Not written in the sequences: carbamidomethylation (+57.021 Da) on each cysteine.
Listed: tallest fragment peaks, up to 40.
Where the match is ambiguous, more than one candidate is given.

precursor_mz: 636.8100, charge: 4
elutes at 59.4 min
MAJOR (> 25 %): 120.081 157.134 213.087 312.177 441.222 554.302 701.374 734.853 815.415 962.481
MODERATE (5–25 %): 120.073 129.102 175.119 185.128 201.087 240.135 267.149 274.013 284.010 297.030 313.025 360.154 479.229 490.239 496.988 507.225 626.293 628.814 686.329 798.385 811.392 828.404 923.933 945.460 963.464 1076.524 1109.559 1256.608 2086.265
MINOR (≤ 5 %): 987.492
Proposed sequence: LAEEQKETFPDFFFNFLEHR
Confidence in the match: almost certain
Modifications: none
Formula: C120H166N28O34
Calculated mass: 2543.2121 Da
Explained intensity: 85%
Bond coverage: 14 of 19
Protein: Translin-associated factor X-interacting protein 1 (TSNAXIP1, Q2TAA8)
Taxon: Homo sapiens
Residues the ladder does not order: L1-A2, E3-Q5, K6-E7, T8-F9
Fragment assignments: 175.12: y1, 312.18: y2, 441.22: y3, 554.30: y4, 701.37: y5, 815.42: y6, 962.48: y7, 1109.56: y8, 1256.61: y9, 628.81: y9 2+, 686.33: y10 2+, 734.85: y11 2+, 490.24: y11 3+, 987.49: y15 2+, 185.13: b2, 828.40: b7, 1076.52: b9, 798.39: y6-NH3, 945.46: y7-NH3, 811.39: b7-NH3, 157.13: a2, 201.09: internal-AE, 213.09: internal-PD, 360.15: internal-FPD, 507.23: internal-FPDF, 120.08: imm. F

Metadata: Sample from Homo sapiens. The proteins had been digested by trypsin. Precursor fragmentation: HCD.